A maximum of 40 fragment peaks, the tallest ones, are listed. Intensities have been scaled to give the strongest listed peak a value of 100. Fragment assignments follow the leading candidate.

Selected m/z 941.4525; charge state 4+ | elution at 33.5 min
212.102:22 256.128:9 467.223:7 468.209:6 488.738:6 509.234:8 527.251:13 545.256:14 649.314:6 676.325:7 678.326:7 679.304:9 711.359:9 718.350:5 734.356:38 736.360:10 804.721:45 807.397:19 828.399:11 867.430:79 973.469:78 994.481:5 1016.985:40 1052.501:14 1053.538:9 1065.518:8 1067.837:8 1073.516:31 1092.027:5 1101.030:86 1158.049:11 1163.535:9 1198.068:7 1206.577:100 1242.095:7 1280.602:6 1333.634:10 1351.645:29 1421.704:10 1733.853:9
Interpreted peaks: y9+ 1053.538, y13+ 1421.704, y13++ 711.359, y16+ +PSQ 1733.853, y16++ 867.430, y18++ +PD 973.469, y18+++ 649.314, y19++ +S 1016.985, y19+++ 678.326, y20++ +A 1052.501, y21++ +P 1101.030, y21+++ 734.356, y22++ +N 1158.049, y23++ +P 1206.577, y23+++ 804.721, y24++ +A 1242.095, y24+++ 828.399, y32+++ 1073.516, b6+ 545.256, b11+ 994.481, b12+ +A 1065.518, b14+ +SQ 1280.602, b15+ +A 1351.645, y21-H2O++ 1092.027, y23-NH3++ 1198.068, b15-H2O+ 1333.634, int. PN 212.102, int. GPT 256.128, int. PNPAS 467.223, int. PASPD 468.209
Interpretation: TTSGPTPPPSAASQAPNPASPDPSQPAAEPHRETQTGK
Certainty: highly likely, 90%
Lower-ranked matches: none close
Modifications: none
Chemical formula: C158H248N48O59
Intensity explained: 88%
Backbone bonds with an ion: 13 of 37
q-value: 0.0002
Protein's organism: Rhodotorula toruloides
Order not shown by the fragments: T1-T6, P7-A11, S13-Q14, P21-D22, P23-Q25, P26-E29, P30-K38

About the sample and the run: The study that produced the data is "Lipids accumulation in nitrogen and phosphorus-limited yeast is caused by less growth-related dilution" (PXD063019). Organisms in this study: Yarrowia lipolytica and Rhodotorula toruloides. Experimental condition: strain: IFO0880; material: cells; method: label-free data-dependent acquisition, Orbitrap Fusion Lumos. Digestion: trypsin. Peptides were fragmented with HCD.